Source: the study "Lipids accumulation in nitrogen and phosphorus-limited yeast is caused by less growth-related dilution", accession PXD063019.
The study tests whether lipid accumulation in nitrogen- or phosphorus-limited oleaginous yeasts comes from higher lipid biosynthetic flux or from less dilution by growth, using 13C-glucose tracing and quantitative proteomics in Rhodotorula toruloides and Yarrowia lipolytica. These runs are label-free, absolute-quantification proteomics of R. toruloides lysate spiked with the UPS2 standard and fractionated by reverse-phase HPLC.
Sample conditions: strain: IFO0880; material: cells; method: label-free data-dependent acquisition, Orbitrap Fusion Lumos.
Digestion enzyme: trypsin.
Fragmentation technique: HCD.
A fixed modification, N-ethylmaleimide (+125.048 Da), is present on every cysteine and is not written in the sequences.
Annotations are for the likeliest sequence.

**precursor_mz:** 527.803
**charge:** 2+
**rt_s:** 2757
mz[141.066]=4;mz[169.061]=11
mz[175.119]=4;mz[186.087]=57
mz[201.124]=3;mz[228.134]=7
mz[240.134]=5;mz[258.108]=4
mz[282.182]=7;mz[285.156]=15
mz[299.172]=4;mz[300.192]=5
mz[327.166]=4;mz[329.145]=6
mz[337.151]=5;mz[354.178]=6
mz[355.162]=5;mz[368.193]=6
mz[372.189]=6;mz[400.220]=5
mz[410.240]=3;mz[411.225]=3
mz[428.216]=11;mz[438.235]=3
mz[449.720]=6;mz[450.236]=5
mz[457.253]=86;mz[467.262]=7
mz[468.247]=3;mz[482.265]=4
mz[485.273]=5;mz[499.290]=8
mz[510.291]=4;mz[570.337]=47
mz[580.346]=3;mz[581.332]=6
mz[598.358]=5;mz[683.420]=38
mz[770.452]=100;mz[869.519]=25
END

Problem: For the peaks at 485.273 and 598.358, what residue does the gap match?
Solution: They sit 113.085 apart, and that matches leucine or isoleucine (L/I) (residue mass 113.084).

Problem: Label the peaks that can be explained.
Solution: 770.452 = y7; 457.253 = y4; 186.087 = b2; 570.337 = y5; 683.420 = y6; 869.519 = y8; 285.156 = b3; 169.061 = b2-NH3; 467.262 = b5-H2O; 282.182 = internal-VSL-H2O; 354.178 = b4-H2O; 581.332 = b6-NH3; 372.189 = b4; 598.358 = b6; 485.273 = b5; 355.162 = b4-NH3; 300.192 = internal-VSL; 175.119 = y1; 468.247 = b5-NH3; 201.124 = internal-SL; 580.346 = b6-H2O

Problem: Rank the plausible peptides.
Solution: ANVSLLPQGR
Probability correct: 0.99

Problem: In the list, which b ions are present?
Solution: b2, b3, b4, b5 and b6.